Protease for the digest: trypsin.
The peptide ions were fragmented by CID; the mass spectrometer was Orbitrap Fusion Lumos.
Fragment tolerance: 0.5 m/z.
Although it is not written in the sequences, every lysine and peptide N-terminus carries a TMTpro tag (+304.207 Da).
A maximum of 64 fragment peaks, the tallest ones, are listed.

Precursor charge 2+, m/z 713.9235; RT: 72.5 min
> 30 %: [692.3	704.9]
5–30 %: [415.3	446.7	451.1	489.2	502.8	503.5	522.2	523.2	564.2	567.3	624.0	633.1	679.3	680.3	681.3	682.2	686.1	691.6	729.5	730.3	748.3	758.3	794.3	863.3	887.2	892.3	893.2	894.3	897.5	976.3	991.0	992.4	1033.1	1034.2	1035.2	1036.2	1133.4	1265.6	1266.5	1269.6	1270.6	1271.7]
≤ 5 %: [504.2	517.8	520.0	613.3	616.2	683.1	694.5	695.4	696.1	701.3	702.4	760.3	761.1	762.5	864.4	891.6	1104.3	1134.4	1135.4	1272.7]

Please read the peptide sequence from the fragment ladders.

The precursor appears at m/z 713.9235 with charge 2+; its neutral mass is 1425.832 Da.

In the y series, reading runs from the C-terminus and begins at water plus a proton (19.018):
y1 451.1: +432.1 = K(+304.21)
y2 564.2: +113.1 = L/I
y3 679.3: +115.1 = D
y4 794.3: +115.0 = D
Gap from the last y ion to MH+: 632.5 = unidentified residues

Start at 1.007 (a proton) and follow the b series from the N-terminus:
b2 520.0: +519.0 = a gap that may be N + T, or Q + S, after taking off the terminal +304.21 (this step gives no order)
b3 633.1: +113.1 = L/I
b4 748.3: +115.2 = D
b5 863.3: +115.0 = D
b6 976.3: +113.0 = L/I
Subtract the last b ion from the whole peptide (MH+, less water): 432.5 = K(+304.21)

Putting the steps together: <519.0>LDDLK. This is not a full sequence. Mass does not tell L from I, so L stands for either.

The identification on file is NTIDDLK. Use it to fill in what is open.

The gap of 519.0 is [+304.2071]-NT, calculated 519.298.
The whole peptide comes to 1425.832 Da, against 1425.832 measured.

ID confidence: 0.95
Peaks accounted for: 704.9 p-H2O²⁺; 863.3 b5; 564.2 y2; 451.1 y1; 748.3 b4; 976.3 b6; 679.3 y3; 794.3 y4; 633.1 b3; 616.2 b3-NH3; 864.4 b5 M+1; 520.0 b2